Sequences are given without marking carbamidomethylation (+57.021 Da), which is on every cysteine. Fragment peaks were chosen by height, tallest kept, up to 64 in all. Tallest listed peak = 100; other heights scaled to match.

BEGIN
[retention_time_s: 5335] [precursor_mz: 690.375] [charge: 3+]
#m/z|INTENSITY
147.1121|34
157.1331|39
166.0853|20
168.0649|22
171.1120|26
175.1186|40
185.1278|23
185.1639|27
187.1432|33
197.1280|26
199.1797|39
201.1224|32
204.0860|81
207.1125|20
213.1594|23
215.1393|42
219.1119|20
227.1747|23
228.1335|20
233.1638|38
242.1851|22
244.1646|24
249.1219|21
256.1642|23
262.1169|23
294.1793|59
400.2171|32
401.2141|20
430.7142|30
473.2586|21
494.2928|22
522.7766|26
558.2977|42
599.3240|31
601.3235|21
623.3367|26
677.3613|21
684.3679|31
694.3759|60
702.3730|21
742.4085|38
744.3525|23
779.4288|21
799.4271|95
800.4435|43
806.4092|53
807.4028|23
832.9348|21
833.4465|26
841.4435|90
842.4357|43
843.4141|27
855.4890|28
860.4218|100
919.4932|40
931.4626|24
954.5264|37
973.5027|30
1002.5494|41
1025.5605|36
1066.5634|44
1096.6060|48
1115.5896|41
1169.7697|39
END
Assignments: y(1)+ = 166.0853; AIA internal = 256.1642; b(2)+ = 262.1169; y(2)+ = 294.1793; GDKV internal = 400.2171; b(8)++ = 430.7142; y(4)+ = 494.2928; b(10)++ = 522.7766; b(11)++ = 558.2977; y(5)+ = 623.3367; precursor-H2O+++ = 684.3679; y(6)+ = 694.3759; y(7)+ = 841.4435; b(8)+ = 860.4218; y(8)+ = 954.5264; b(9)+ = 973.5027; y(9)+ = 1025.5605; y(10)+ = 1096.6060; b(11)+ = 1115.5896
Sequence: FNGDKVQAIAALFAESLKF (99%)
PTMs: none | Chemical formula: C97H149N23O27 | Calculated mass: 2068.0993 Da | Bonds covered: 11 of 18 | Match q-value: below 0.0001 | Order not shown by the fragments: F1-N2, G3-A8, S16-L17

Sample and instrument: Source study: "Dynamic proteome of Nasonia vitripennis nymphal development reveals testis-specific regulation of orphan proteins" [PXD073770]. The sample under study is from Nasonia vitripennis. The digestion used trypsin. Analysis was carried out on Q Exactive HF.